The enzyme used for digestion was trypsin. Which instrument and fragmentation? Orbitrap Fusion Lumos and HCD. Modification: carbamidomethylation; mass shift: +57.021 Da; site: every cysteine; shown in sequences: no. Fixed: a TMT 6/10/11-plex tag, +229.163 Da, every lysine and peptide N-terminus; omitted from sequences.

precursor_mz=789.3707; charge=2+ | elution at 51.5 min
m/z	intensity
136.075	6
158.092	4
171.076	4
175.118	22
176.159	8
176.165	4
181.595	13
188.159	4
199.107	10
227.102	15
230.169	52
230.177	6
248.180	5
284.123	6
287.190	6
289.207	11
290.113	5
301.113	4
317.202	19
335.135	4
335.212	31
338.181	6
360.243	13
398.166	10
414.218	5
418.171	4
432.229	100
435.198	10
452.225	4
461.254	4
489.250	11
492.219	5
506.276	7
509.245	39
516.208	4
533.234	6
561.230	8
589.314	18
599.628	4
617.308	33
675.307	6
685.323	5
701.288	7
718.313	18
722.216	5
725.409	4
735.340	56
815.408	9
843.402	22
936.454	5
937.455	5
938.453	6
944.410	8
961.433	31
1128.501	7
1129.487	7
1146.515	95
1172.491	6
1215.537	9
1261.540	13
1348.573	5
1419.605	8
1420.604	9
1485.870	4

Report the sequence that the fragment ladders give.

The precursor at m/z 789.3707 with charge 2+ has a neutral mass of 1576.727 Da.

Series: y; read from: C-terminus; start: water plus a proton (19.018):
y1 175.118: +156.100 = R
y2 338.181: +163.063 = Y
y3 452.225: +114.044 = N
y4 509.245: +57.020 = G
y6 735.340: +226.095 = a gap, perhaps E + P
y8 961.433: +226.093 = a gap, perhaps E + P
y10 1146.515: +185.082 = a gap, perhaps A + N, or G + Q
y11 1261.540: +115.025 = tentatively D
Remainder from the last y ion to MH+: 316.19 = S with the terminal +229.16

b ions read from the N-terminal end; the starting point is a proton (1.007):
b1 317.202: +316.195 = S with the terminal +229.16
b2 432.229: +115.027 = tentatively D
b3 489.250: +57.021 = G
b4 617.308: +128.058 = Q
b6 843.402: +226.094 = a gap, perhaps E + P

So far the sequence reads S[115.027 Da]GQ[226.094 Da][226.095 Da]GNYR, with masses in place of the unread parts.

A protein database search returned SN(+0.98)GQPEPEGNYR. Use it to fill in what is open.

115.027 = N(+0.98) (calculated 115.027)
226.094 = PE (calculated 226.095)
226.095 = PE (calculated 226.095)
Calculated mass 1576.732 Da; observed 1576.727 Da.

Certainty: 0.99
Fragment assignments: y1 175.118, y2 338.181, y3 452.225, y4 509.245, y6 735.340, y8 961.433, y10 1146.515, y11 1261.540, b1 317.202, b2 432.229, b3 489.250, b4 617.308, b6 843.402, y1-17 158.092, y3-17 435.198, y4-17 492.219, y6-17 718.313, y8-17 944.410, y10-18 1128.501, y10-17 1129.487, b2-18 414.218, a1 289.207, a3 461.254, a4 589.314, a6 815.408, int. PE-28 199.107, int. PE 227.102, int. PEG 284.123, int. N(+0.98)GQ 301.113, int. GNY 335.135, int. N(+0.98)GQP 398.166, int. PEGNY 561.230, imm(Y) 136.075, cleaved tag 230.169